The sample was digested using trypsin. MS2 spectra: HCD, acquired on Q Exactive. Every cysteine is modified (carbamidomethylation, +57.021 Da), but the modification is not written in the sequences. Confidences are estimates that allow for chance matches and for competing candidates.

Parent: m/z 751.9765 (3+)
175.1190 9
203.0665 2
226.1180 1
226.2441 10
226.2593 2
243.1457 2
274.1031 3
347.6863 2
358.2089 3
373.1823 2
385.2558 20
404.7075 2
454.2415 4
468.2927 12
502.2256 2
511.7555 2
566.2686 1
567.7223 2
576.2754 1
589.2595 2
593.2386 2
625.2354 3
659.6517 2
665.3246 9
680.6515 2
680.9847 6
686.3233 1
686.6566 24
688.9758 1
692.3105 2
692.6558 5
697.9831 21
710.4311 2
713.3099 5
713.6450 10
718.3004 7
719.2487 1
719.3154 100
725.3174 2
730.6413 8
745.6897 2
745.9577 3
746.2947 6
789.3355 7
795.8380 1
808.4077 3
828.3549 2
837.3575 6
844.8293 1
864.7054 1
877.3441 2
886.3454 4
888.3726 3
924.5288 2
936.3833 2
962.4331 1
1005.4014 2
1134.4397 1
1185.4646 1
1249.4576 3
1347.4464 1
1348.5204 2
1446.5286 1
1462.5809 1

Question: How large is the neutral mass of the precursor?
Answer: 2252.908 Da. Working: subtract the proton mass 1.00728 from the m/z, then multiply by 3.

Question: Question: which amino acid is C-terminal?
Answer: Arginine, written R.

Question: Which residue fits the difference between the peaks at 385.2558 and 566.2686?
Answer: They sit 181.0128 apart, and that matches threonine (T) with phosphorylation (residue mass 181.0140).

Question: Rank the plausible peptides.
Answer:
1. RTDESEAM(ox)S(ph)EDVNKT(ph)PLR: secure

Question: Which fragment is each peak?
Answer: 175.1190: y1, 243.1457: internal NK, 347.6863: y5^2, 373.1823: b3, 385.2558: y3, 404.7075: y6^2, 454.2415: y7^2, 468.2927: y4-98, 502.2256: b4, 511.7555: y8^2, 566.2686: y4, 567.7223: b10-98^2, 576.2754: y9^2, 589.2595: b5, 625.2354: b11-98^2, 710.4311: y6-98, 718.3004: b6, 719.3154: prec-98^3, 730.6413: prec-64^3, 746.2947: prec-17^3, 789.3355: b7, 795.8380: b14-98^2, 808.4077: y6, 844.8293: b14^2, 886.3454: b15-98^2, 924.5288: y8-98, 1005.4014: b9-98, 1134.4397: b10-98, 1249.4576: b11-98, 1347.4464: b11, 1348.5204: b12-98, 1462.5809: b13-98

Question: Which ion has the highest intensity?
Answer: You are looking at prec-98^3 at m/z 719.3154, which corresponds to the whole peptide after loss of phosphoric acid.

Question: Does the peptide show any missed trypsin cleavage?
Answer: The missed-cleavage count is 2, with no cut after R1 and K14.

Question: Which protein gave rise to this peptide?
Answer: Protein CROWDED NUCLEI 1 (CRWN1, F4HRT5), residues 1085 to 1102; it is shared, with other genes numbering 1.

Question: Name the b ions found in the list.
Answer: b3, b4, b5, b6, b7, b11 and b14.